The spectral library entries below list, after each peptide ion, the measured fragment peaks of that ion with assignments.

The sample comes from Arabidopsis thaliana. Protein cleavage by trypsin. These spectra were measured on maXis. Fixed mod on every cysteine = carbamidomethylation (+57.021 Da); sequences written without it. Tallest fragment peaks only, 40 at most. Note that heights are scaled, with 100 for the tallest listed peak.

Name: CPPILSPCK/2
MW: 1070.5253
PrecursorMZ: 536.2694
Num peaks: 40
230.097 26 a2
240.133 19
249.099 21
250.086 19
267.117 36
282.177 23
303.155 20
307.145 34 y2
313.189 18
322.191 18
326.135 26
326.966 33
335.132 18
339.201 31
341.016 38
383.152 24
383.201 18
384.212 18
404.196 100 y3
410.206 18
411.258 18 internal PILS
421.178 27
457.222 19
484.222 21
491.228 74 y4
523.294 32
534.256 56
534.279 19
573.273 24
573.327 24
585.315 19
593.325 18
604.315 31 y5
690.381 18
703.399 19
772.359 23
782.449 25
799.337 19
814.441 43 y7
832.426 22
Confidence: 0.99